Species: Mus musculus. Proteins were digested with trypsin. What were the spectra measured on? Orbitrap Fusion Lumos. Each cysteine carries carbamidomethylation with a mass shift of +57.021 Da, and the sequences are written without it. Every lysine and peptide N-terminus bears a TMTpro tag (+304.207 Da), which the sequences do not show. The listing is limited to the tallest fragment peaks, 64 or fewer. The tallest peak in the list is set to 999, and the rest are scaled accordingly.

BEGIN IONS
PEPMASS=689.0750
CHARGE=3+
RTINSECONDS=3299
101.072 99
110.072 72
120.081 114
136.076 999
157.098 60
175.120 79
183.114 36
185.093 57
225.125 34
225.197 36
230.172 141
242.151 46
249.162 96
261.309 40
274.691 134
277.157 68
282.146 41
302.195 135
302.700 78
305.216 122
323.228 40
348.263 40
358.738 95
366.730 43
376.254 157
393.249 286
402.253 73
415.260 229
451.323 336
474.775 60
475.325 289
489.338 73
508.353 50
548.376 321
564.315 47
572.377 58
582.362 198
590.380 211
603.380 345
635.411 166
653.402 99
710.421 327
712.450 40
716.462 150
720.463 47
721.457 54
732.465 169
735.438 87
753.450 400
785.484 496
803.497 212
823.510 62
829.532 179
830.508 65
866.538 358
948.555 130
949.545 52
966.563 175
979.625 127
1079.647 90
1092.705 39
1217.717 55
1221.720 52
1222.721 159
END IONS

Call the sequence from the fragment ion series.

The precursor at m/z 689.0750 with charge 3+ has a neutral mass of 2064.203 Da.

Stepping through the y ions from the C-terminus, beginning from water plus a proton (19.018):
y1 451.323: +432.305 = K(+304.21)
y2 582.362: +131.039 = M
y3 653.402: +71.040 = A
y4 710.421: +57.019 = G
y5 823.510: +113.089 = L/I
What remains between the final y ion and the whole peptide (MH+)? 1241.70 = a stretch of undetermined residues

b series, reading in from the N-terminus, initial value a proton (1.007):
b1 376.254: +375.247 = A with the terminal +304.21
b2 475.325: +99.071 = V
b3 603.380: +128.055 = Q
b4 716.462: +113.082 = L/I
b5 803.497: +87.035 = S
b6 966.563: +163.066 = Y
b7 1079.647: +113.084 = L/I

The complement of y 823.510 lies 163.06 from b 1079.647: Y

Peptide: AVQLSYLYLGAMK | calculated mass: 2064.194 Da. Telling L from I takes more than these masses.

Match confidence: very high, 99%
Assigned peaks:
451.323: y1
582.362: y2
653.402: y3
710.421: y4
823.510: y5
376.254: b1
475.325: b2
603.380: b3
716.462: b4
803.497: b5
966.563: b6
1079.647: b7
785.484: b5-H2O
948.555: b6-H2O
949.545: b6-NH3
348.263: a1
242.151: int. QL
249.162: int. YL-CO
277.157: int. YL
101.072: imm. Q
136.076: imm. Y
305.216: whole tag